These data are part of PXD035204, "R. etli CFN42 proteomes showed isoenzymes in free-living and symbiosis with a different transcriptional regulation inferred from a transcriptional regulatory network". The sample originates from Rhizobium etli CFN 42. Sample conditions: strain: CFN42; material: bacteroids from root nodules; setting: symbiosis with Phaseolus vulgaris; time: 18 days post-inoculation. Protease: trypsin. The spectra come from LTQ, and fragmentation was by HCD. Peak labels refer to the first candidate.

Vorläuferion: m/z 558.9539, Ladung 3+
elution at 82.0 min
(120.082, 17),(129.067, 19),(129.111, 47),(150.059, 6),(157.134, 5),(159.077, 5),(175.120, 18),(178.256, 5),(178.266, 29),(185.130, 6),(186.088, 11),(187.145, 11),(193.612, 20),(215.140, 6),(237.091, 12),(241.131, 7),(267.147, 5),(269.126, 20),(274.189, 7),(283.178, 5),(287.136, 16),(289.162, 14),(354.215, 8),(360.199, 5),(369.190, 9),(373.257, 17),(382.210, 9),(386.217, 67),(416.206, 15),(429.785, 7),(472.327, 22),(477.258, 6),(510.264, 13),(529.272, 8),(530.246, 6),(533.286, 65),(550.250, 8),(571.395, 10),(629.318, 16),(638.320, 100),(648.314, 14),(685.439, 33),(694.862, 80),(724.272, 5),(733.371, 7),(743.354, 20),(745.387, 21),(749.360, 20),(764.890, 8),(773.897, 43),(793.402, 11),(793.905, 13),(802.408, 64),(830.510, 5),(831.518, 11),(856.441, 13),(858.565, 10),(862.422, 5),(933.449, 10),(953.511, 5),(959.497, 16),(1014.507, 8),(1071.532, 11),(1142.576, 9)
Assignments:
175.120  y1+ +R
289.162  y3+ +GG
386.217  y4+ +P
193.612  y4++
533.286  y5+ +F
267.147  y5++
648.314  y6+ +D
749.360  y7+ +T
959.497  y9+ +PI
638.320  y11++ +C(+57.02)R
694.862  y12++ +I
745.387  y13++ +T
773.897  y14++ +G
802.408  y15++ +G
129.067  b2+ +AG
186.088  b3+ +G
287.136  b4+ +T
1142.576  b11+
369.190  y4-NH3+
629.318  y11-H2O++
764.890  y14-H2O++
793.402  y15-H2O++
269.126  b4-H2O+
382.210  b5-H2O+
159.077  internal GT
187.145  internal TI-CO
215.140  internal TI
120.082  imm. F
793.905  y15-H2O++ M+1
Match: AGGTIC(+57.02)RPITDFPGGR
Confidence: near certain, 99%
PTMs: carbamidomethylation on C6; Elemental formula: C71H115N23O22S; Bond coverage: 12 of 15; Species: Rhizobium etli; Stretches of unproven order: C6-R7, P8-I9